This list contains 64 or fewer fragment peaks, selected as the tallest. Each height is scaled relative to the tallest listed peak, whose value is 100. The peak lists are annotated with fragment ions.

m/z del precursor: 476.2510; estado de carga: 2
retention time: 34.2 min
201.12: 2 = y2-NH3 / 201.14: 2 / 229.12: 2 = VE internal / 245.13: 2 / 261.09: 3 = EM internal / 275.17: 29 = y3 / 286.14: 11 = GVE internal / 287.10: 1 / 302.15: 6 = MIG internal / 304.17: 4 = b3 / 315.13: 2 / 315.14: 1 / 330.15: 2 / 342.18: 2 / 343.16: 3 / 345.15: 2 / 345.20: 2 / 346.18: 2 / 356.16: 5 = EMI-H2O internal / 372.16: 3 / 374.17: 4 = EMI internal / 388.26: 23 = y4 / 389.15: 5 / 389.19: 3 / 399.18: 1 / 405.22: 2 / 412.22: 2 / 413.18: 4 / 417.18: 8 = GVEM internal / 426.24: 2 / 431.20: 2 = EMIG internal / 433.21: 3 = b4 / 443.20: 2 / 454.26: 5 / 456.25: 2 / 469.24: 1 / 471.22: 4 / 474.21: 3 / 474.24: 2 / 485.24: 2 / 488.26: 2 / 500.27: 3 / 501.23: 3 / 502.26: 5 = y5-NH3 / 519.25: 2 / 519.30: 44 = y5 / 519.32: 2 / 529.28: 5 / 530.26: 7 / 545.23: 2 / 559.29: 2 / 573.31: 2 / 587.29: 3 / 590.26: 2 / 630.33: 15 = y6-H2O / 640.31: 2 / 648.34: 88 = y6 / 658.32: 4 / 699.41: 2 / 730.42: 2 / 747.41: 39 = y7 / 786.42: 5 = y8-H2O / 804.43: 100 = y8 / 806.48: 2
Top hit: FGVEMIGAK (99%)
Chemical formula: C43H70N10O12S
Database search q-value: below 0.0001
Order taken from the database: G7-K9

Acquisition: Taxon: Caulobacter vibrioides NA1000. Sample details: strain: NA1000; material: whole cells. Protease: trypsin. Instrument of acquisition: timsTOF Pro.